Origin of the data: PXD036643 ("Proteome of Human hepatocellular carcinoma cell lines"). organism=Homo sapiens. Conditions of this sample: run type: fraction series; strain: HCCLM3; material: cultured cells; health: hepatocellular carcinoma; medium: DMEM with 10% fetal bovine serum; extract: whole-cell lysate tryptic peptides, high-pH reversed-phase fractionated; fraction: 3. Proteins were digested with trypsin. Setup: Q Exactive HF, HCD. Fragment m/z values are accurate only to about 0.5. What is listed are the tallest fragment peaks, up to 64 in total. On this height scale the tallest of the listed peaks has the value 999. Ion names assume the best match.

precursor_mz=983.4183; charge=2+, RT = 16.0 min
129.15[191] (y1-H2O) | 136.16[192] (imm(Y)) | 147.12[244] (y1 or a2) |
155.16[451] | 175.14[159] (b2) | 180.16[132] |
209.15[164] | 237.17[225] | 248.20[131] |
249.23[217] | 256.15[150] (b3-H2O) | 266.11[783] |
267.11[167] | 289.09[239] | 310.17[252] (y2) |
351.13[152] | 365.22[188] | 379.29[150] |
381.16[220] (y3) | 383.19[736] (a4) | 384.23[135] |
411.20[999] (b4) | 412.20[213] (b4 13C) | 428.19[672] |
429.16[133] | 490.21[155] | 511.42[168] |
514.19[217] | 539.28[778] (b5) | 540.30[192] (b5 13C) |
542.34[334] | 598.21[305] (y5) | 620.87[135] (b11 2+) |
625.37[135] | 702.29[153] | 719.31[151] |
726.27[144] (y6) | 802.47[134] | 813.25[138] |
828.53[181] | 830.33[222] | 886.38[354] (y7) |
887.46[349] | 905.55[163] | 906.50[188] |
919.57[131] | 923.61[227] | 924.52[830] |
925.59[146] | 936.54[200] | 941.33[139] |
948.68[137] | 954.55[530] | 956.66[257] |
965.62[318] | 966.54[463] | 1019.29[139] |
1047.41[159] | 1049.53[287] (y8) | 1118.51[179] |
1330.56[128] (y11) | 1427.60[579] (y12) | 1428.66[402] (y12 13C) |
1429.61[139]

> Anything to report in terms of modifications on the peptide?
Yes, the peptide is modified: carbamidomethylation on C11 and carbamidomethylation on C14.

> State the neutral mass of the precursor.
The calculation (m/z − 1.00728) × 2 returns 1964.822 Da.

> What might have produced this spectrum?
SSVHQPGSHYC(cam)QGC(cam)AYK, probability 99%

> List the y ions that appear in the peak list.
y2, y3, y5, y6, y7, y8, y11 and y12.

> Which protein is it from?
Cysteine-rich PDZ-binding protein (CRIPT, Q9P021), residues 63 to 79.

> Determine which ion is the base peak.
m/z 411.20 is identified as b4, representing the first 4 residues (SSVH), charge 1+.